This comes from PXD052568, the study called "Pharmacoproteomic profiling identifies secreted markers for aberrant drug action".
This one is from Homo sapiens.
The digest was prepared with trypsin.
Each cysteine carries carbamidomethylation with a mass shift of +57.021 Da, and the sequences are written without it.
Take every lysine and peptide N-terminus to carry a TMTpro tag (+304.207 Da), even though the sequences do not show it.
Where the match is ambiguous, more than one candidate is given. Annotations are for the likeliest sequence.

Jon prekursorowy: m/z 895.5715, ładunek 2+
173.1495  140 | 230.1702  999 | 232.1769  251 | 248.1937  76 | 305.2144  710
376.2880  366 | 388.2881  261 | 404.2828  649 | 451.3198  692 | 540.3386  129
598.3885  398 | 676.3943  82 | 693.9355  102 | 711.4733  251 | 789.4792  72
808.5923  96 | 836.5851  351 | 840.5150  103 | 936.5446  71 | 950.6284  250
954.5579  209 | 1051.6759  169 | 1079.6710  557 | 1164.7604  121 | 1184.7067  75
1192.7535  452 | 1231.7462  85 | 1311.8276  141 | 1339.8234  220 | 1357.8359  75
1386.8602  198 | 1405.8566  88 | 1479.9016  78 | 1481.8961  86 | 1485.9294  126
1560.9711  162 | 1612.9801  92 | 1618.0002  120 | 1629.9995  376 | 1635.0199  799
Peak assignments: whole tag (305.2144), a1 (376.2880), b1 (404.2828), y1 (451.3198), b4^2+ (540.3386), y2 (598.3885), KNE internal (676.3943), y6^2+ (693.9355), y3 (711.4733), KNEL internal (789.4792), a2 (808.5923), b2 (836.5851), y4 (840.5150), y5-18 (936.5446), b3 (950.6284), y5 (954.5579), a4 (1051.6759), b4 (1079.6710), a5 (1164.7604), b5 (1192.7535), a6 (1311.8276), b6 (1339.8234), y6 (1386.8602)
Best candidate: VKNELFK (99%)
Chemical formula: C65[13C]21H143N13[15N]6O20
Theoretical neutral mass: 1789.1283 Da
Precursor error: +0.1 ppm
Explained intensity: 62%
Bond coverage: 6 of 6
Taxon: Homo sapiens
Precursor neutral mass: 1789.128 Da